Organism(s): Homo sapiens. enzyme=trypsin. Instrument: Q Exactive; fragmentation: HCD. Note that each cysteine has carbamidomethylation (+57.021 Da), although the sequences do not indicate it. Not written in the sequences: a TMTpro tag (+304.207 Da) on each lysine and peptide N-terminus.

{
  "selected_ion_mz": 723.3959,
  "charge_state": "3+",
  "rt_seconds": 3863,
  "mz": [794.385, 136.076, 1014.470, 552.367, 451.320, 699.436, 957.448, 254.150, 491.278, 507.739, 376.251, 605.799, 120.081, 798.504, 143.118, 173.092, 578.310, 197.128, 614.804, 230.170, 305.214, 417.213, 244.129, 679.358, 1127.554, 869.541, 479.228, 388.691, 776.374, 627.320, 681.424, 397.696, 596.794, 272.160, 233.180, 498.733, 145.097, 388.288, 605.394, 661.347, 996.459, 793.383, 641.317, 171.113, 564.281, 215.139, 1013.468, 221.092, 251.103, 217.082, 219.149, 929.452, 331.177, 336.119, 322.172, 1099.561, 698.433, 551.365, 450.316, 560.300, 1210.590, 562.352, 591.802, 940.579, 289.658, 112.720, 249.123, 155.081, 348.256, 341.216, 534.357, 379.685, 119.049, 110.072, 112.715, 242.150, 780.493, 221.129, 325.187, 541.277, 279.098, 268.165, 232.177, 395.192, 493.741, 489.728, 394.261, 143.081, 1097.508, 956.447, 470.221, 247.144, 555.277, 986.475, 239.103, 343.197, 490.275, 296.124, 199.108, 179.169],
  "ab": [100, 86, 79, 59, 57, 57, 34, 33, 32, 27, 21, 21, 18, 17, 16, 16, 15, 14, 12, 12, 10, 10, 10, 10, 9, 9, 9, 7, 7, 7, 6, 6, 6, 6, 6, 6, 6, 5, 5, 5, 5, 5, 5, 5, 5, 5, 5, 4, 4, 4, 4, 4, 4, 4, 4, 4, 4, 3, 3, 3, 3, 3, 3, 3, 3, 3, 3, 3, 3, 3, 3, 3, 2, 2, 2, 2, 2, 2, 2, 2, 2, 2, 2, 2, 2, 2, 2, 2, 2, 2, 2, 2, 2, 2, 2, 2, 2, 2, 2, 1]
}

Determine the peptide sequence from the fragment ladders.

Precursor m/z 723.3959 at 3+ works out to 2167.166 Da neutral mass.

y ladder (C-terminus first), start = water + proton (19.018):
y1 451.320: +432.302 = K(+304.21)
y2 552.367: +101.047 = T
y3 699.436: +147.069 = F
y4 798.504: +99.068 = V
y5 869.541: +71.037 = A
y6 940.579: +71.038 = A
Last y ion to whole peptide (MH+): 1227.59 = residues left unassigned

b ladder (N-terminus first), start = proton (1.007):
b1 376.251: +375.244 = A with the terminal +304.21
b2 491.278: +115.027 = maybe D
b3 578.310: +87.032 = S
b4 679.358: +101.048 = T
b5 794.385: +115.027 = D
b6 957.448: +163.063 = Y
b7 1014.470: +57.022 = G
b8 1127.554: +113.084 = L/I

Joining the ladders at b 1127.554 and y 940.579: 101.05 = T

What the steps support is A[gap 115.027]STDYGLTAAVFTK; they leave the rest open. Any L could be I.

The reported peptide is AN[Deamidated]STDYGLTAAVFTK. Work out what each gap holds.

Gap 115.027 -> N[Deamidated] (115.027)
The peptide's calculated mass is 2167.166 Da.

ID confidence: near certain, 99%
Fragment matches: 451.320 y1 | 552.367 y2 | 699.436 y3 | 798.504 y4 | 869.541 y5 | 940.579 y6 | 376.251 b1 | 491.278 b2 | 578.310 b3 | 679.358 b4 | 794.385 b5 | 957.448 b6 | 1014.470 b7 | 1127.554 b8 | 534.357 y2-H2O | 681.424 y3-H2O | 341.216 y3-H2O++ | 780.493 y4-H2O | 560.300 b3-H2O | 661.347 b4-H2O | 776.374 b5-H2O | 996.459 b7-H2O | 1210.590 b9-H2O | 348.256 a1 | 929.452 a6 | 986.475 a7 | 1099.561 a8 | 143.081 internal AA | 143.118 internal GL-CO | 145.097 internal TA-CO | 155.081 internal TA-H2O | 171.113 internal GL | 173.092 internal TA | 197.128 internal LT-H2O | 215.139 internal LT | 217.082 internal TD | 219.149 internal VF-CO | 221.092 internal YG | 221.129 internal FT-CO | 242.150 internal AAV | 244.129 internal TAA | 247.144 internal VF | 249.123 internal FT | 251.103 internal DY-CO | 254.150 internal GLT-H2O | 272.160 internal GLT | 279.098 internal DY | 336.119 internal DYG | 343.197 internal GLTA | 120.081 imm(F) | 136.076 imm(Y) | 305.214 cleaved tag